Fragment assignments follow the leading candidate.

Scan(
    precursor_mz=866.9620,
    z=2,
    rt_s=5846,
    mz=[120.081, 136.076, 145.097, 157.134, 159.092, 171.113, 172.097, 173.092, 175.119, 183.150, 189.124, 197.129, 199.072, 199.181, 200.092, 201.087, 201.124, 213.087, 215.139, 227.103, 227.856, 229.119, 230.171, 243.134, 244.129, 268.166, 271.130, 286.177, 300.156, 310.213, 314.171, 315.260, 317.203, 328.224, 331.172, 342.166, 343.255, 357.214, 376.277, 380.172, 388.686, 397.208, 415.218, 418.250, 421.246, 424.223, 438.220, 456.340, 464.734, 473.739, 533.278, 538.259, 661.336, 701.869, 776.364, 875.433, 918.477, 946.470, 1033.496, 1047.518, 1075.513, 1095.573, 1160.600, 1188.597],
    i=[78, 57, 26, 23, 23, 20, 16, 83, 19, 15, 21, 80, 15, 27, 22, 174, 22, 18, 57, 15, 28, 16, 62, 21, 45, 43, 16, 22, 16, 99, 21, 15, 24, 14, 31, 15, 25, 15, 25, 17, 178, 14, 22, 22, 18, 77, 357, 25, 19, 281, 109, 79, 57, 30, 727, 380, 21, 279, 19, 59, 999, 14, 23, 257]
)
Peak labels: 189.124 y(2) +IG | 317.203 b(1) +(+229.16)-S | 418.250 b(2) +T | 533.278 b(3) +D | 661.336 b(4) +Q | 776.364 b(5) +D | 875.433 b(6) +V | 946.470 b(7) +A | 1075.513 b(8) +E | 1188.597 b(9) +L | 171.113 y(2)-H2O | 918.477 a(7) | 1047.518 a(8) | 1160.600 a(9) | 145.097 internal TA-CO | 173.092 internal TA | 197.129 internal IT-H2O | 201.087 internal AE | 215.139 internal IT | 243.134 internal EL | 244.129 internal TAA | 268.166 internal ITA-H2O | 286.177 internal ITA | 300.156 internal VAE | 310.213 internal LIT-H2O | 314.171 internal AEL | 328.224 internal LIT | 357.214 internal ITAA | 230.171 whole tag
Rank 1: (+229.16)-STDQDVAELITAAIG 0.99
Mods: a TMT 6/10/11-plex tag on the N-terminus | Elemental formula: C71[13C]4H126N17[15N]O28 | Theoretical neutral mass: 1731.9093 Da | Mass error: +0.1 ppm | Bonds covered: 10 of 14 | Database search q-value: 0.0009 | Precursor neutral mass: 1731.909 Da | Order not shown by the fragments: I10-A13, I14-G15

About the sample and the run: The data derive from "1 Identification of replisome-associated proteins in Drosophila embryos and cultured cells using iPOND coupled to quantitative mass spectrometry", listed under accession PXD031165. The sample was prepared from Drosophila melanogaster. Conditions of this sample: extract: iPOND streptavidin pull-down of EdU-labelled nascent chromatin; multiplexed conditions: EdU pulse and thymidine chase replicates. The protease here was trypsin. Frag. method: HCD.